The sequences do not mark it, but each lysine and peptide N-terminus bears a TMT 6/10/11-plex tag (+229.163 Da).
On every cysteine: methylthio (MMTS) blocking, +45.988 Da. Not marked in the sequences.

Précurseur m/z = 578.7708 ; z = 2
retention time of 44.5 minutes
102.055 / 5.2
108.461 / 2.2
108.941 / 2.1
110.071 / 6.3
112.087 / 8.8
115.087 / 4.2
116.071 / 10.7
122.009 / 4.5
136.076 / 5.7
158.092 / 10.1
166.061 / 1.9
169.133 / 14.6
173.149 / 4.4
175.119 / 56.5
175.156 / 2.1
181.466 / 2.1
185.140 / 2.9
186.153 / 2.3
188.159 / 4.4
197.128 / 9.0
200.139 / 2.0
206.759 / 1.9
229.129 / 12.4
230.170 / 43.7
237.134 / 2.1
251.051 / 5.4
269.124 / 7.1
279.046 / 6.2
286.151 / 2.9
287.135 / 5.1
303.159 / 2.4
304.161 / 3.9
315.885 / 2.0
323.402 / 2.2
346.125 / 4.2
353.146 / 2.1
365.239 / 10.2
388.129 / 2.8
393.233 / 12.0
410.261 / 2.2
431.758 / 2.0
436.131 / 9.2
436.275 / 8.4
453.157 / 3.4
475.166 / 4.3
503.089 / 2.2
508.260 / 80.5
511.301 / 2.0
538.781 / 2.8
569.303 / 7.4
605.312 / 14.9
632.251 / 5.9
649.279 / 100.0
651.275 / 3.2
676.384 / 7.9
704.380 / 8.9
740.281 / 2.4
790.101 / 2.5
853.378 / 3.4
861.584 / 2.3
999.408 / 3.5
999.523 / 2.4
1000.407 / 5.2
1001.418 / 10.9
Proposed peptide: YDPVCER
Probability correct: 99%
Modifications: only the fixed ones
Theoretical neutral mass: 1155.5256 Da
Error: +1.3 ppm
Cleavages seen: 6 of 6
Observed mass: 1155.527 Da
Peak labels: 175.119 is y1 | 304.161 is y2 | 453.157 is y3 | 649.279 is y5 | 393.233 is b1 | 508.260 is b2 | 605.312 is b3 | 704.380 is b4 | 853.378 is b5 | 158.092 is y1-NH3 | 286.151 is y2-H2O | 287.135 is y2-NH3 | 436.131 is y3-NH3 | 632.251 is y5-NH3 | 365.239 is a1 | 676.384 is a4 | 169.133 is int PV-CO | 197.128 is int PV | 251.051 is int CE-CO | 279.046 is int CE | 346.125 is int PVC | 475.166 is int PVCE | 102.055 is imm(E) | 112.087 is imm(R-NH3) | 136.076 is imm(Y) | 230.170 is cleaved tag

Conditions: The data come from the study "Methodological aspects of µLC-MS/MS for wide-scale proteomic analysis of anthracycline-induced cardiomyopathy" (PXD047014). Sample source (organism): Oryctolagus cuniculus. The study tests whether microflow LC-MS/MS can replace nanoflow LC-MS/MS for deep TMT-based proteomics, applied to rabbit left ventricular myocardium from severe daunorubicin-induced cardiomyopathy. Three daunorubicin-treated and three saline control rabbits were TMT-labelled, pooled, and analysed after 1D or 2D (high-pH fractionation) separation. Proteins were proteolysed with trypsin. Setup: Q Exactive, HCD.